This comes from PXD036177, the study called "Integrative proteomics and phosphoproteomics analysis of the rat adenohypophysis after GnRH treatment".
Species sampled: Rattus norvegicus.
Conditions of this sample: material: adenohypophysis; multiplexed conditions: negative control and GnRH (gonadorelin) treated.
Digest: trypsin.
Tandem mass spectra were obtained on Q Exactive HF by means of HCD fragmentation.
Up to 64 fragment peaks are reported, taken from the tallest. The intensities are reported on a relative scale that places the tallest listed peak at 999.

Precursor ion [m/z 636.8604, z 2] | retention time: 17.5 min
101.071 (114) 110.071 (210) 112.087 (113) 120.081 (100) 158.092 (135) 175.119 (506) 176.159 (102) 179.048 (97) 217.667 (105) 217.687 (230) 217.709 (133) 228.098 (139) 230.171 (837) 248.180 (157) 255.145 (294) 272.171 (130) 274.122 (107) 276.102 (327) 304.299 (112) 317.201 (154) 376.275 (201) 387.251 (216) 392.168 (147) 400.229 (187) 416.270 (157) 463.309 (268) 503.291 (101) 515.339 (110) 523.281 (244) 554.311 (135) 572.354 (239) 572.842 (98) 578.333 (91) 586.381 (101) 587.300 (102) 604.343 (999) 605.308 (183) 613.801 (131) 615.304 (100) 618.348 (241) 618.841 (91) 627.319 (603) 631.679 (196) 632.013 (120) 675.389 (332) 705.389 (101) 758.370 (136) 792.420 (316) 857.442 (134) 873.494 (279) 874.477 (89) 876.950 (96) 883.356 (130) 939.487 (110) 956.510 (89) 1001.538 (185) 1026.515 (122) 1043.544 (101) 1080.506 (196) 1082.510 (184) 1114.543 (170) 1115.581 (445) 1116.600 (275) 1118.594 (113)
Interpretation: (tmt)-SVVASAEQPR
Reliability: 0.99
PTMs: a TMT 6/10/11-plex tag on the N-terminus; Chemical formula: C51[13C]4H94N15[15N]O18; Calculated mass: 1271.7037 Da; Matched intensity: 30%; Bond coverage: 7 of 9; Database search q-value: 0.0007; Protein match: Protein phosphatase inhibitor 2 (Ppp1r2, P50411); Location: 24-33; Protein's organism: Rattus norvegicus; Observed mass: 1271.706 Da; Order not shown by the fragments: S5-E7
Ions assigned:
101.071	imm(Q)
112.087	imm(R-NH3)
158.092	y1-NH3+
175.119	y1+
230.171	whole tag
255.145	y2-NH3+
272.171	y2+
317.201	b1+
400.229	y3+
416.270	b2+
515.339	b3+
586.381	b4+
758.370	y7+
857.442	y8+
873.494	b7+
939.487	y9-NH3+
956.510	y9+
1001.538	b8+